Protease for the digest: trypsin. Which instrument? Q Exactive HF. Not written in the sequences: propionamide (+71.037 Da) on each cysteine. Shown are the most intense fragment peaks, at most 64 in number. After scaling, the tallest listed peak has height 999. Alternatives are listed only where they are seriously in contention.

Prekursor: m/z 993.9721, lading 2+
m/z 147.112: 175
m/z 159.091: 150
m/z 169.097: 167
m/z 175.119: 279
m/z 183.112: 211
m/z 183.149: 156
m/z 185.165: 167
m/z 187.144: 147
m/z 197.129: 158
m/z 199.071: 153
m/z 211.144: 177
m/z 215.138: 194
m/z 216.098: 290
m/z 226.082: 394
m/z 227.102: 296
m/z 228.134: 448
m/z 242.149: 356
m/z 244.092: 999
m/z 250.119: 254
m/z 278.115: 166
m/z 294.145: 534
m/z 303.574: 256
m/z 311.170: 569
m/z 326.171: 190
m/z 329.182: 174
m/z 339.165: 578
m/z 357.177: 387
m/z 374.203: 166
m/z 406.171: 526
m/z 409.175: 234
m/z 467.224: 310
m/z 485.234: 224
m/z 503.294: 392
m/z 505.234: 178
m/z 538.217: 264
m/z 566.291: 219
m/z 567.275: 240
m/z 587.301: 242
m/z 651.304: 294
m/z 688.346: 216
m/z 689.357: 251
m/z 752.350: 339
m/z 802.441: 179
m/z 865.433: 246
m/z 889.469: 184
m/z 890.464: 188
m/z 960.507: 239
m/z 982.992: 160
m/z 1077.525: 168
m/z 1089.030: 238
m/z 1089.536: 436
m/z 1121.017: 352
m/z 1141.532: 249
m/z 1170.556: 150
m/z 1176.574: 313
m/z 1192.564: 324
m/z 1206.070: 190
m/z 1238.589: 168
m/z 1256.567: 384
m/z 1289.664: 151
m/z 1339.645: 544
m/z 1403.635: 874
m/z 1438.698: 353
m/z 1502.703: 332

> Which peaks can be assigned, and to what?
{"y1": 147.112, "y2": 294.145, "y3": 409.175, "y4": 538.217, "y5": 651.304, "y6": 752.350, "y7": 865.433, "y9": 1141.532, "y10": 1256.567, "y11": 1403.635, "y12": 1502.703, "b2": 244.092, "b3": 357.177, "b4": 485.234, "y5-CH4SO": 587.301, "y6-CH4SO": 688.346, "y10-CH4SO": 1192.564, "y11-CH4SO": 1339.645, "y12-CH4SO": 1438.698, "b2-H2O": 226.082, "b3-H2O": 339.165, "b4-H2O": 467.224, "b5-H2O": 566.291, "b5-NH3": 567.275, "a2": 216.098, "a3": 329.182, "internal LT-CO": 187.144, "internal LT-H2O": 197.129, "internal LT": 215.138, "internal NI": 228.134, "internal IQ": 242.149}

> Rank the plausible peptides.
{"ENIQVFDFELTLEDM[+15.9949]K": 0.99}